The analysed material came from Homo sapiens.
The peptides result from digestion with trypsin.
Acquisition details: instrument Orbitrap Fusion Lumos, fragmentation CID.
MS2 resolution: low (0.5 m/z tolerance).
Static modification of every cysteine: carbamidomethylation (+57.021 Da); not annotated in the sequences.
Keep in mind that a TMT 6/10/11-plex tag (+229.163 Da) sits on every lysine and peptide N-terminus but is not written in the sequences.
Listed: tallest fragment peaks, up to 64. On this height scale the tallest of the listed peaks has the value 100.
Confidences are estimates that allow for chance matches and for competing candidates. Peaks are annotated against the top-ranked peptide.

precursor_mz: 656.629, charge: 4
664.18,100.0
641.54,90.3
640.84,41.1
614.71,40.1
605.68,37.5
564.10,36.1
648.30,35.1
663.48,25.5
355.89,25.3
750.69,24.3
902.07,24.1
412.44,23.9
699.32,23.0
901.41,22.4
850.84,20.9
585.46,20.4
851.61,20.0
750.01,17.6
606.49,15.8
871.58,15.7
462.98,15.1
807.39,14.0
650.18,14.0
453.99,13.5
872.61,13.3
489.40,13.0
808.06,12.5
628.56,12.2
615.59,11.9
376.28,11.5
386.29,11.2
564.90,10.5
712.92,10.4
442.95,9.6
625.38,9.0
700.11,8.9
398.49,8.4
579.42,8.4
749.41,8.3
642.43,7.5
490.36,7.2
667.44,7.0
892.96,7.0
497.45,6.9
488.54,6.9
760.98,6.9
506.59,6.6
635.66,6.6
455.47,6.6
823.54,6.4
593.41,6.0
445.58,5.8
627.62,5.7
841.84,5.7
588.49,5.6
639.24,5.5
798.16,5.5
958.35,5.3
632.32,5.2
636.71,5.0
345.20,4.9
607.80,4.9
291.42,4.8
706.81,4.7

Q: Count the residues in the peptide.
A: Residue count: 18.

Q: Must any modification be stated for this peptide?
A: Negative.

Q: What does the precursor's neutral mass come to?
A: 2622.487 Da [(m/z − 1.00728) × 4].

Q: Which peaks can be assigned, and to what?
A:
- 345.20: b1
- 355.89: b4^2
- 376.28: y1
- 412.44: b5^2
- 462.98: b6^2
- 489.40: y2
- 564.10: b8^2
- 588.49: y3
- 614.71: b9^2
- 640.84: b10-H2O^2
- 641.54: y4-H2O
- 663.48: y8^2
- 699.32: y9^2
- 749.41: y10^2
- 807.39: y11^2
- 823.54: b5
- 850.84: y12^2
- 871.58: y6
- 901.41: y13^2

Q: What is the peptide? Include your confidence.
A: {"DVHEITSDTAPKPDAVLK": "secure, 99%"}

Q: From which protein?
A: AT-rich interactive domain-containing protein 4B (ARID4B, Q4LE39), residues 229 to 246.

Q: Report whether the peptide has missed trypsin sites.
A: There are none.

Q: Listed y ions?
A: y1, y2, y3, y6, y8, y9, y10, y11, y12 and y13.